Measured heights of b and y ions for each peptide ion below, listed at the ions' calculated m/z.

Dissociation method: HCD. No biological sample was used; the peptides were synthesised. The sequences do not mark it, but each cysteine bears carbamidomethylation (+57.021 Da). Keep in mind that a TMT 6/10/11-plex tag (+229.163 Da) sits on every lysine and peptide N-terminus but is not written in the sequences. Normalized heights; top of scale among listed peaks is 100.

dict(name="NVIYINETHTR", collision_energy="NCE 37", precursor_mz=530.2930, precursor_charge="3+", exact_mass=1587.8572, masses=np.array([175.119,207.116,257.640,276.167,344.213,379.183,413.226,435.725,443.282,514.273,556.366,643.316,719.429,757.359,832.513,870.443,946.556,1033.506,1075.599]), heights=np.array([16,4,3,8,22,3,13,1,87,27,100,18,62,58,7,18,2,12,1]), ion=["y1","y3 2+","y4 2+","y2","b1","y6 2+","y3","y7 2+","b2","y4","b3","y5","b4","y6","b5","y7","b6","y8","b7"])

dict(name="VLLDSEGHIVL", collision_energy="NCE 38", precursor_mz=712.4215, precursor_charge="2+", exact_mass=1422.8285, masses=np.array([231.170,329.239,442.323,540.798,555.407,597.340,646.874,670.434,757.466,886.508,943.530,1080.589]), heights=np.array([2,8,8,80,8,10,2,24,10,21,100,4]), ion=["y2","b1","b2","b8 2+","b3","b9 2+","b10 2+","b4","b5","b6","b7","b8"])

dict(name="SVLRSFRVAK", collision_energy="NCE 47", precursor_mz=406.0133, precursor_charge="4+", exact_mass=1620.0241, masses=np.array([317.202,343.232,351.745,359.224,376.276,386.748,416.271,447.313,460.282,468.795,529.355,538.332,546.381,685.456,919.556]), heights=np.array([100,25,2,6,48,8,66,53,9,35,17,9,23,3,7]), ion=["b1","b4 2+","y4 2+","b7 3+","y1","b5 2+","b2","y2","b6 2+","y6 2+","b3","b7 2+","y3","b4","b6"])

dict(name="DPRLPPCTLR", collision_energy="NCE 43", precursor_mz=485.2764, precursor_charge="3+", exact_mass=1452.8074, masses=np.array([175.119,288.203,299.679,323.671,345.197,356.221,372.197,389.251,442.250,506.790,549.281,555.316,646.334,743.387,856.471]), heights=np.array([18,2,4,2,100,2,5,2,1,2,2,31,9,17,7]), ion=["y1","y2","b3 2+","y5 2+","b1","b4 2+","y6 2+","y3","b2","y8 2+","y4","y9 2+","y5","y6","y7"])

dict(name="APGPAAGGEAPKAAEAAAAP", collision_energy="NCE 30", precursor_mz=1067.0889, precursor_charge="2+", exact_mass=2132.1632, masses=np.array([301.207,455.282,623.371,694.409,731.925,751.430,767.443,802.962,867.483,903.002,916.989,937.494,938.520,974.039,1008.531,1009.557,1125.646,1196.684,1439.769,1832.970]), heights=np.array([27,3,3,4,3,2,5,6,17,19,14,4,36,63,6,100,4,2,2,2]), ion=["b1","b3","b5","b6","b12 2+","b7","b13 2+","b14 2+","b15 2+","b16 2+","y19 2+","b9","b17 2+","b18 2+","b10","b19 2+","y10","y11","y14","y19"])

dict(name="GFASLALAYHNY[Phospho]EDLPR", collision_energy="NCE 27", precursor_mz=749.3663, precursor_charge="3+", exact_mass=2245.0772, masses=np.array([175.119,272.172,385.256,434.260,500.283,505.297,562.232,592.329,629.325,630.851,643.764,679.282,687.872,705.413,735.824,771.343,776.450,809.387,872.355,873.908,889.534,906.919,931.422,960.572,986.398,987.964,1123.457,1123.635,1286.520,1357.557]), heights=np.array([10,47,100,2,10,3,62,5,4,19,38,21,14,15,11,4,39,6,9,6,18,2,42,27,26,12,11,12,7,4]), ion=["y1","y2","y3","b2","y4","b3","y8 2+","b4","y5","b10 2+","y9 2+","y10 2+","b11 2+","b5","y11 2+","y12 2+","b6","b12 2+","y6","b13 2+","b7","y15 2+","b14 2+","b8","y7","b15 2+","y8","b9","y9","y10"])

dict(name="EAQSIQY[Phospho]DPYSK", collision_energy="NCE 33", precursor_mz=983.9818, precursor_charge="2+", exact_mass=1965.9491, masses=np.array([359.213,376.276,430.250,463.308,558.308,626.371,645.341,723.424,758.425,838.451,886.483,1081.480,1129.513,1209.539,1244.540,1322.623,1409.655,1504.656,1608.751]), heights=np.array([19,16,13,18,21,3,18,100,15,8,11,6,6,4,37,3,6,3,2]), ion=["b1","y1","b2","y2","b3","y3","b4","y4","b5","y5","b6","y6","b7","y7","b8","y8","y9","b10","y11"])

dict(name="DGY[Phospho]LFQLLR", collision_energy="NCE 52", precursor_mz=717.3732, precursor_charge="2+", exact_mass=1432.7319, masses=np.array([175.119,288.203,345.197,401.287,402.219,529.346,645.248,676.414,758.332,789.498,905.401,1033.459,1089.549]), heights=np.array([100,16,54,10,56,5,86,4,32,2,7,2,1]), ion=["y1","y2","b1","y3","b2","y4","b3","y5","b4","y6","b5","b6","y8"])